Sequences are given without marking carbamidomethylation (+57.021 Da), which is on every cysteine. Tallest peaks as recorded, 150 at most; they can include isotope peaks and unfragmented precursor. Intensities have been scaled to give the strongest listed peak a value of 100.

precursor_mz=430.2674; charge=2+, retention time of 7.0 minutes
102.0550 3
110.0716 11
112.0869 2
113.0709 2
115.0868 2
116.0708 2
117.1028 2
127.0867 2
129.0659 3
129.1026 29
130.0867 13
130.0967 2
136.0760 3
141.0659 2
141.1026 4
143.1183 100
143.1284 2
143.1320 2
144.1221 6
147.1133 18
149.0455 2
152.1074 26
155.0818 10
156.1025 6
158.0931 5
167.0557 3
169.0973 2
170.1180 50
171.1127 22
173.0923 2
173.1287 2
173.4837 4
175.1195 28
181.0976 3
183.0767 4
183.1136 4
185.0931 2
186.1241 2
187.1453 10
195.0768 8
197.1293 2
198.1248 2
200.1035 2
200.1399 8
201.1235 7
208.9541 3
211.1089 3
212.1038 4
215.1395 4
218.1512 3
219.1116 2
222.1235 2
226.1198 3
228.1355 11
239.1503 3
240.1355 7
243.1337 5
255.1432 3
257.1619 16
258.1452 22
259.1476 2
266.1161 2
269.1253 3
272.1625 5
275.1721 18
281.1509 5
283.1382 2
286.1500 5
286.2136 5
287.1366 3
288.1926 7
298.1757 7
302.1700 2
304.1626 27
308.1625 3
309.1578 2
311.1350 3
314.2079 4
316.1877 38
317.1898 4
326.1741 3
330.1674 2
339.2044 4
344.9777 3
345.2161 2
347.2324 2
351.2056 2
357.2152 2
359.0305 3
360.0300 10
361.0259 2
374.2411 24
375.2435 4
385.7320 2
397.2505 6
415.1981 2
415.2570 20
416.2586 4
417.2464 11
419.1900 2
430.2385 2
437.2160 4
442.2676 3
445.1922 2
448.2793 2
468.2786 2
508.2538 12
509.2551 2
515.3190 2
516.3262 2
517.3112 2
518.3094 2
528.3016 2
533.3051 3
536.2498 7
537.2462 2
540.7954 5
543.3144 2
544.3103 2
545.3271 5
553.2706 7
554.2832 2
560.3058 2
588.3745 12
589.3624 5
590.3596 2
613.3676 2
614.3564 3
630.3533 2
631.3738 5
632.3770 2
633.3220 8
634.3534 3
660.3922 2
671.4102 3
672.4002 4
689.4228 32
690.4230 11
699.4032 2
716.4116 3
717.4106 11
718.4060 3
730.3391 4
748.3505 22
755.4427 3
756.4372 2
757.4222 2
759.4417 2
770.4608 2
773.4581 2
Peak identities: 147.1133 = y1 +K, 275.1721 = y2 +Q, 374.2411 = y3 +V, 588.3745 = y4 +K[hydroxyisobutyryl], 689.4228 = y5 +T, 345.2161 = y5++, 171.1127 = b2 +AV, 272.1625 = b3 +T, 357.2152 = b6++ +K[hydroxyisobutyryl]VQ, 129.1026 = y1-H2O, 130.0867 = y1-NH3, 257.1619 = y2-H2O, 258.1452 = y2-NH3, 671.4102 = y5-H2O, 672.4002 = y5-NH3, 468.2786 = b4-H2O, 143.1183 = a2, 415.2570 = int VTK[hydroxyisobutyryl], 442.2676 = int K[hydroxyisobutyryl]VQ, 543.3144 = int TK[hydroxyisobutyryl]VQ, 144.1221 = a2 13C, 259.1476 = y2-NH3 13C, 375.2435 = y3 13C, 416.2586 = int VTK[hydroxyisobutyryl] 13C, 690.4230 = y5 13C
Matches:
1) AVTK[hydroxyisobutyryl]VQK (probable)
Modifications: hydroxyisobutyrylation on K4
Calculated monoisotopic mass: 858.5175 Da
Precursor error: +3.2 ppm
Intensity explained: 38%
Measured neutral mass: 858.520 Da
Residues the ladder does not order: A1-V2

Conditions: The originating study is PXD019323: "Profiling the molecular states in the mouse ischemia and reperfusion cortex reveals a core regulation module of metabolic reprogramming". The sample material stems from Mus musculus. Protein digestion was performed with trypsin. Acquisition details: instrument Q Exactive Plus, fragmentation HCD.